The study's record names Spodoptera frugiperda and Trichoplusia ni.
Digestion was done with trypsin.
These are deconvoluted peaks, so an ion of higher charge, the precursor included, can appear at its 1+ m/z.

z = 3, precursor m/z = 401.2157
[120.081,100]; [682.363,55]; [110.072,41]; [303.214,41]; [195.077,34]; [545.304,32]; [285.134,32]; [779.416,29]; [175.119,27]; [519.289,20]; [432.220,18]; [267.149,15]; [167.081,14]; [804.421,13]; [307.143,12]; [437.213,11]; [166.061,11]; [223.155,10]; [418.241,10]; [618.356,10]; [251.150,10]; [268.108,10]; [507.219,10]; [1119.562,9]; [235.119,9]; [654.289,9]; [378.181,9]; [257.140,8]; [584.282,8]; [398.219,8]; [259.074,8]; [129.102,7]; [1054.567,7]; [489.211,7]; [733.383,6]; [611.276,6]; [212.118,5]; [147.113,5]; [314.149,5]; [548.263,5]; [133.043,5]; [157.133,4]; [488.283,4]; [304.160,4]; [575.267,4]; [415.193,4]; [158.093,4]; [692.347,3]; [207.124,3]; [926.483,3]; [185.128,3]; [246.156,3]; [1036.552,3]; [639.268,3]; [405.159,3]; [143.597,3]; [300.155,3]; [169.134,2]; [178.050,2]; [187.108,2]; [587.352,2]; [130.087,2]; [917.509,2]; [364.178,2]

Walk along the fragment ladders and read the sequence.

Taking the precursor at m/z 401.2157 with its charge of 3+, we get a neutral mass of 1200.625 Da.

y ions: C-terminus first, starting mass water plus a proton (19.018):
y1 175.119: +156.101 = R
y2 303.214: +128.095 = K
y3 418.241: +115.027 = D
y4 519.289: +101.048 = T
y5 618.356: +99.067 = V
y6 733.383: +115.027 = D
y7 804.421: +71.038 = A
y8 917.509: +113.088 = L/I
y9 1054.567: +137.058 = H
Subtracting the last y ion from MH+: 147.07 = F

b series, read from the N-terminus, starting from a proton (1.007):
b2 285.134: +284.127 = tentatively F + H, order unknown
b3 398.219: +113.085 = L/I
b(n) 584.282: +186.063 = tentatively W, or A + D, or E + G, order unknown

The peptide FHIADVTDKR is the match, with a theoretical mass of 1200.625 Da. The steps do not tell L from I, so the letters chosen there are not shown by the ladders.

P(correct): 0.99
Ion assignments: {"110.072": "H immonium", "120.081": "F immonium", "143.597": "y2-NH3++", "157.133": "int. IA-CO", "158.093": "y1-NH3", "175.119": "y1", "185.128": "int. IA", "223.155": "int. HI-CO", "251.150": "int. HI", "257.140": "a2", "285.134": "b2", "300.155": "int. IAD", "303.214": "y2", "398.219": "b3", "418.241": "y3", "437.213": "int. HIAD", "519.289": "y4", "584.282": "b5", "618.356": "y5", "733.383": "y6", "804.421": "y7", "917.509": "y8", "1036.552": "y9-H2O", "1054.567": "y9"}